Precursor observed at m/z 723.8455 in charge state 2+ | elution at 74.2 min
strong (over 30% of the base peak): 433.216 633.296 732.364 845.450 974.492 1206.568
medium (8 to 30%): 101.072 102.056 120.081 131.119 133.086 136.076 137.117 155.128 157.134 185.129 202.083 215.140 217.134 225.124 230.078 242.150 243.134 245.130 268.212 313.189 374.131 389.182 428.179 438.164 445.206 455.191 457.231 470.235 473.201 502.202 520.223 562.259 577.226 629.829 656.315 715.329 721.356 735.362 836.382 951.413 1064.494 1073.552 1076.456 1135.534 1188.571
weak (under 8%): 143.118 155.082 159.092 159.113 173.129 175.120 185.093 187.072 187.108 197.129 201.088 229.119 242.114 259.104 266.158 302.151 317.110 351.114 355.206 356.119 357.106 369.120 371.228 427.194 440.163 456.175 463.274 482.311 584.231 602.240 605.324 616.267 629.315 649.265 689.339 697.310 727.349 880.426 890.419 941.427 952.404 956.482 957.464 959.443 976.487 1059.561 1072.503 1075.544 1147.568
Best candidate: GSNDVELVAEGNSR - very strong
PTMs: none
Elemental formula: C57H95N19O25
Cleavages seen: 9 of 13
Protein: Collagen alpha-2(I) chain (COL1A2, P08123)
Residues: 1294-1307
Taxon: Homo sapiens
Order not fixed by the main ion series: G1-N3, G11-S13
Fragment assignments: y9+ = 974.492; y6+ = 633.296; y7+ = 732.364; y8+ = 845.450; y4+ = 433.216; b4+ = 374.131; y10+ = 1073.552; y5+ = 562.259; internal ND = 230.078; b5+ = 473.201; Imm-E = 102.056; internal DVEL = 457.231; a5+ = 445.206; internal EL = 243.134; internal EL-CO = 215.140; b7+ = 715.329; internal SN = 202.083; internal EL-H2O = 225.124; b5-H2O+ = 455.191; y1+ = 175.120; b5-NH3+ = 456.175; y9-H2O+ = 956.482; b4-H2O+ = 356.119; b6+ = 602.240; internal SND = 317.110; internal AE = 201.088; b4-NH3+ = 357.106; y9-NH3+ = 957.464; y6-NH3+ = 616.267; b3+ = 259.104; internal EG = 187.072; internal VE = 229.119; b6-H2O+ = 584.231; b7-H2O+ = 697.310

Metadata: The material is from Homo sapiens. Sample conditions: material: cultured cells; method: SILAC triplex (light, medium, heavy), Q Exactive HCD DDA; mixed cell types: embryonic stem cells, embryonic stem cell-derived MSC, bone marrow-derived MSC; extract: nuclear protein fraction; fraction: 1. Fragment ions were generated by HCD.